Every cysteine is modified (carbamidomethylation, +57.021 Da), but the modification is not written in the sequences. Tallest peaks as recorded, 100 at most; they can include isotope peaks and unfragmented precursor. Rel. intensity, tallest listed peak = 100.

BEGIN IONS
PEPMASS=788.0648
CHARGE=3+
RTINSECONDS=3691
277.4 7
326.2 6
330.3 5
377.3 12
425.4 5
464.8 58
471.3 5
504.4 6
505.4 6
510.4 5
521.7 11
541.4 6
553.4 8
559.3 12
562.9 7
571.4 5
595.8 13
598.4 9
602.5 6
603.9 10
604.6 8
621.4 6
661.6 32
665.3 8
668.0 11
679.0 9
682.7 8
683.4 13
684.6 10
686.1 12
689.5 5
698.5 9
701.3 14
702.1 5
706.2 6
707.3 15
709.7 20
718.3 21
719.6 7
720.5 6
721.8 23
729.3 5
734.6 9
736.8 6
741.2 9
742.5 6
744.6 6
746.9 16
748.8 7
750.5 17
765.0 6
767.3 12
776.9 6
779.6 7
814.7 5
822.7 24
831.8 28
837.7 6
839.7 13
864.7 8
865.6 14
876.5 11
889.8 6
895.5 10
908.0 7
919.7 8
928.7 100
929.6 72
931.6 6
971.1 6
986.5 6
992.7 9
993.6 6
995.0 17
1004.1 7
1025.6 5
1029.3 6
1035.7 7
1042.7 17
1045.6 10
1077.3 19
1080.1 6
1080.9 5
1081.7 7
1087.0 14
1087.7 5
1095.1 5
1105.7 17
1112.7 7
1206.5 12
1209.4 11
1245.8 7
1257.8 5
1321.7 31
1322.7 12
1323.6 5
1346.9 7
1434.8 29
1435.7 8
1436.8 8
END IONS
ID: ATGGEDAVYQLTDLPLDVESLR (0.99)
PTMs: none
Calculated mass: 2361.1700 Da
Explained intensity: 49%
Neutral mass: 2361.173 Da
Stretches of unproven order: A1-A7, P15-V18, S20-R22
Peak identities:
y8^2+	464.8
y4	504.4
y9^2+	521.7
b11^2+	553.4
b7	602.5
b12^2+	603.9
b13^2+	661.6
b8-H2O	683.4
y12^2+	686.1
b8	701.3
b8 13C	702.1
y6 or b14^2+	718.3
y13-H2O^2+	741.2
y14-H2O^2+ or b16^2+	822.7
y14^2+	831.8
b9	864.7
y8	928.7
y8 13C	929.6
b10	992.7
b10 13C	993.6
b19^2+	995.0
b11	1105.7
b12	1206.5
y11	1257.8
b13	1321.7
b13 13C	1322.7
b14	1434.8
b14 13C	1435.7

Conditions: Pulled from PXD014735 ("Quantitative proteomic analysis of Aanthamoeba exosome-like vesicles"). Sample origin: Acanthamoeba castellanii. Experimental condition: strain: ATCC 30010; material: extracellular vesicles from culture supernatant; medium: PYG medium (proteose peptone yeast extract glucose); extract: exosome-like vesicle protein, trypsin digest, desalted. The protease here was trypsin. Acquired on LTQ Orbitrap with CID. Fragments were measured at unit resolution, so match them within 0.5 m/z.